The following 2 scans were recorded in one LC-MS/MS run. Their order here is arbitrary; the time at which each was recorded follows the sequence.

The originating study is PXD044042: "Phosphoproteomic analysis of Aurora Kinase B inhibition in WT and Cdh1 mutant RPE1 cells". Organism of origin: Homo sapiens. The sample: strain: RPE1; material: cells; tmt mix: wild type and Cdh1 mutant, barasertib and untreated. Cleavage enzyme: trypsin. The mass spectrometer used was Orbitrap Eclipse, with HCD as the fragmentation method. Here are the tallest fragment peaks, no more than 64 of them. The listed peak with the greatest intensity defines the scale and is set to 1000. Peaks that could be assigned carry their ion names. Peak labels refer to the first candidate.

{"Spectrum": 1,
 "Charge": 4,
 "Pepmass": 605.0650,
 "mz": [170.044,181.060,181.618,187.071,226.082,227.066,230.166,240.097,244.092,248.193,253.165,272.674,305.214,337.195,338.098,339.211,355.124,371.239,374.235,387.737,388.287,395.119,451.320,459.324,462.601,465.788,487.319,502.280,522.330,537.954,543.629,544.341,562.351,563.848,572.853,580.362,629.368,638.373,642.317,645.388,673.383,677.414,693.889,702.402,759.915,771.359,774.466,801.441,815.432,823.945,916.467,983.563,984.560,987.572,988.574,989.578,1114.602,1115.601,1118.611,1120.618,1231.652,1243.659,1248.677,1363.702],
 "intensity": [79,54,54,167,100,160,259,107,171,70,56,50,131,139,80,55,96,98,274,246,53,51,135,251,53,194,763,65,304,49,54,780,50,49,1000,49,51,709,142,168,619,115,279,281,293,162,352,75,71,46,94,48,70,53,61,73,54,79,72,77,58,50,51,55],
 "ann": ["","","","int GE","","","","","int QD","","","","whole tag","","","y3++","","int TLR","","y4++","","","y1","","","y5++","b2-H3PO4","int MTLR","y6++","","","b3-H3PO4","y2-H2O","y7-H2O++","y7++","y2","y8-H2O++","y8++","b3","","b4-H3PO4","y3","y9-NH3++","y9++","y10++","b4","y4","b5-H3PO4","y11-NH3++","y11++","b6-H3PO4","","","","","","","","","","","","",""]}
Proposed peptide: [+304.2071]-S[+79.9663]LGEQDQMTLRPPEK[+304.2071] (0.99)
RT (min): 50.4

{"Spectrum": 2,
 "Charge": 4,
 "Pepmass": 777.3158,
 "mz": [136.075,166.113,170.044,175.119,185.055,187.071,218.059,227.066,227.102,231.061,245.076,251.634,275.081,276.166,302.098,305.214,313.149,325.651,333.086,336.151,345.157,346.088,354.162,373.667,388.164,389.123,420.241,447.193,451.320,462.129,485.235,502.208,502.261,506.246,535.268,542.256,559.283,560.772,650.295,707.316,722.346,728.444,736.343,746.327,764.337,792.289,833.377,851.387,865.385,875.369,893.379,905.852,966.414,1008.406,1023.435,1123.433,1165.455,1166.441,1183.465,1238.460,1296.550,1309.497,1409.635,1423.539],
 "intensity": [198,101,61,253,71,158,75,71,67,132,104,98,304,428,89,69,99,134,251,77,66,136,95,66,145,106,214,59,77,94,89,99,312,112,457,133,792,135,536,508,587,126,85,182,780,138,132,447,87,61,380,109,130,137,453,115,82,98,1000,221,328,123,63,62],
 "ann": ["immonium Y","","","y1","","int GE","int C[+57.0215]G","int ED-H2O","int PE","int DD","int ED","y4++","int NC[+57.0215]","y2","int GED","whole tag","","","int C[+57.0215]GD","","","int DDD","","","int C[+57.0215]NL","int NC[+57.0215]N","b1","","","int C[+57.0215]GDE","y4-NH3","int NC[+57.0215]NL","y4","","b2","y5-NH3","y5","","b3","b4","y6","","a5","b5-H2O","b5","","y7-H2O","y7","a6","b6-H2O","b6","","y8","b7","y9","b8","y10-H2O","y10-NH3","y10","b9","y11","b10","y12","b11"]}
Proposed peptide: [+304.2071]-DDDGGEDDDANC[+57.0215]NLIC[+57.0215]GDEYGPETR (0.99)
RT (min): 36.4